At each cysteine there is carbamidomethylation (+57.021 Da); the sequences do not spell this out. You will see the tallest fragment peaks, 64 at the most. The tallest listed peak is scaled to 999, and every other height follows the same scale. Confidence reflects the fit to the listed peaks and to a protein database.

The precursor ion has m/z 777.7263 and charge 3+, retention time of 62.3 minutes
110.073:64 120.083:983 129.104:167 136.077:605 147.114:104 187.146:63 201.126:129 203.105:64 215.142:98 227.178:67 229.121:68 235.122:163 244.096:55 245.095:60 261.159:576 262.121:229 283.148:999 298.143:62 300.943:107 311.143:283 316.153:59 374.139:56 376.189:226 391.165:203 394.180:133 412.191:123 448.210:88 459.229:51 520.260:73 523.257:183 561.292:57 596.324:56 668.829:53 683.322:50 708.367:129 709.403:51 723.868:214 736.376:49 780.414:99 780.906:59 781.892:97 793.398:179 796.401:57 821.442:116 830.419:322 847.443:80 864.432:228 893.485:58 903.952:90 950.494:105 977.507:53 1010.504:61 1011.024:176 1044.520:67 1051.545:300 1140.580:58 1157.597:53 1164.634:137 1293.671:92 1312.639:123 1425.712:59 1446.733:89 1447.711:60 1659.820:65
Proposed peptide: FYTLFPHIGDYIAGNVFN(+0.98)NK (0.95)
Calculated mass: 2330.1372 Da
Intensity explained: 67%
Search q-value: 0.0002
Fragment annotation: 110.073 -> Imm-H; 120.083 -> Imm-F; 129.104 -> y1-H2O+; 136.077 -> Imm-Y; 147.114 -> y1+; 187.146 -> TL-CO internal; 215.142 -> TL internal; 235.122 -> PH internal; 261.159 -> y2+; 283.148 -> a2+; 311.143 -> b2+; 376.189 -> y3+; 394.180 -> b3-H2O+; 412.191 -> b3+; 520.260 -> PHIGD internal; 523.257 -> y4+; 668.829 -> b11-H2O++; 683.322 -> PHIGDY internal; 736.376 -> y6+; 781.892 -> y14++; 793.398 -> y7+; 830.419 -> y15++; 864.432 -> y8+; 903.952 -> y16++; 977.507 -> y9+; 1011.024 -> y18++; 1140.580 -> y10+; 1312.639 -> y12+; 1425.712 -> y13+; 1659.820 -> y15+

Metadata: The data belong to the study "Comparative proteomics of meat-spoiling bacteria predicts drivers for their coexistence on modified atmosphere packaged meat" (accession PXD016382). The sample: material: bacterial cells; medium: meat simulation medium; time: exponential growth phase. The proteins were cleaved with trypsin. Instrument used: Q Exactive HF-X. Fragmentation used: HCD.